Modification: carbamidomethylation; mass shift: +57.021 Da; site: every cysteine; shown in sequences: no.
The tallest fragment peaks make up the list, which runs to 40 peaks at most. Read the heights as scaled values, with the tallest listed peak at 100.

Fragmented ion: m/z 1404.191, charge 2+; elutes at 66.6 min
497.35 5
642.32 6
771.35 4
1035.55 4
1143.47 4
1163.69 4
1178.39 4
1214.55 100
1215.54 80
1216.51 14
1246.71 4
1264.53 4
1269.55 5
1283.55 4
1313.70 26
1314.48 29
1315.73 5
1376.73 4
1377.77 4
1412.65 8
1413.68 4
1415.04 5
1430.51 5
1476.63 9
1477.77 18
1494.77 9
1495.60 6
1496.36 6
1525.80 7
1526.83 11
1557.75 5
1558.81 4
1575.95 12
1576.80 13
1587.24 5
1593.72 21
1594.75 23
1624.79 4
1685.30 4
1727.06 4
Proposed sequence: AFSIDDTGTFQVIVVPSGSDEGPALER
Reliability: 0.90
Share of listed intensity explained: 71% | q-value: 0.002 | Organism: Mus musculus | Order not shown by the fragments: A1-Q11, P16-D20, G22-R27
Peak annotations: 642.32 [y6+] | 771.35 [y7+] | 1214.55 [y12+] | 1215.54 [y12+ isotope] | 1264.53 [b12-H2O+] | 1313.70 [y13+] | 1377.77 [b13-H2O+] | 1412.65 [y14+] | 1413.68 [y14+ isotope] | 1476.63 [b14-H2O+] | 1477.77 [b14-NH3+] | 1494.77 [b14+] | 1495.60 [b14+ isotope] | 1525.80 [y15+] | 1576.80 [b15-NH3+] | 1593.72 [b15+] | 1594.75 [b15+ isotope] | 1624.79 [y16+]

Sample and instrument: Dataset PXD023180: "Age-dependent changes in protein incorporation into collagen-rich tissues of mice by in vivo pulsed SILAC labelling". The material is from Mus musculus. Experimental condition: treatment: pulsed SILAC heavy lysine diet. The proteins had been digested by trypsin. Acquired with CID fragmentation. Low-resolution MS/MS; allow 0.5 m/z on fragment masses.